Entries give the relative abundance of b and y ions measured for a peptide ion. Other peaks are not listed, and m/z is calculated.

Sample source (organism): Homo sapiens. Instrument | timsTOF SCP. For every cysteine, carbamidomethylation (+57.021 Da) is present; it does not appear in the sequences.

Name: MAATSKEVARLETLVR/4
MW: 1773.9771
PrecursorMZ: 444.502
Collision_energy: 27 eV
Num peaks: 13
387.271 19 y3
479.296 30 y8^2
488.319 73 y4
528.830 50 y9^2
593.351 100 y10^2
617.362 16 y5
644.340 12 b12^2
657.399 40 y11^2
700.915 40 y12^2
730.446 23 y6
751.438 49 y13^2
786.957 78 y14^2
886.547 68 y7

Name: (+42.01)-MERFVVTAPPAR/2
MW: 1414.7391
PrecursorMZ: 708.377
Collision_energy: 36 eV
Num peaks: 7
440.262 69 y4
459.202 34 b3
511.299 73 y5
606.270 34 b4
612.346 100 y6
711.415 45 y7
810.483 51 y8

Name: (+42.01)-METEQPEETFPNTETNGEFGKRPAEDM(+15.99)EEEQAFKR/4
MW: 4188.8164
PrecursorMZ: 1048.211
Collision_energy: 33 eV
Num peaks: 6
303.101 35 b2
404.149 85 b3
533.191 63 b4
592.274 100 y9^2
661.250 14 b5
758.303 35 b6

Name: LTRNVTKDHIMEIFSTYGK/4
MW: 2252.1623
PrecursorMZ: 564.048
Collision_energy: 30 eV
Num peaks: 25
204.134 23 y2
215.139 12 b2
292.679 24 b5^2
367.198 25 y3
371.240 15 b3
408.219 22 y7^2
468.245 56 y4
485.283 40 b4
533.294 57 b9^2
538.260 34 y9^2
555.277 100 y5
584.352 21 b5
589.836 48 b10^2
594.802 45 y10^2
655.356 74 b11^2
663.332 35 y11^2
685.399 26 b6
702.346 21 y6
719.877 49 b12^2
720.845 36 y12^2
776.419 38 b13^2
815.430 22 y7
835.416 10 y14^2
928.521 15 b8
1075.513 4 y9

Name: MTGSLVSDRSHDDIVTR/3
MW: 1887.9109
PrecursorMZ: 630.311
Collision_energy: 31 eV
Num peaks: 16
233.095 7 b2
377.149 34 b4
488.319 45 y4
490.233 9 b5
549.786 50 y9^2
603.346 71 y5
607.300 100 y10^2
650.816 88 y11^2
700.350 68 y12^2
701.307 76 b13^2
718.373 18 y6
756.892 23 y13^2
800.408 30 y14^2
828.919 23 y15^2
879.442 35 y16^2
942.464 17 y8

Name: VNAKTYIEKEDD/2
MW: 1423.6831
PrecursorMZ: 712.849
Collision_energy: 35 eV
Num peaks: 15
214.119 19 b2
285.156 100 b3
378.114 76 y3
413.251 44 b4
506.209 46 y4
514.298 24 b5
635.252 33 y5
677.362 82 b6
748.336 41 y6
790.446 48 b7
911.399 16 y7
919.488 33 b8
1012.447 13 y8
1140.542 18 y9
1211.579 39 y10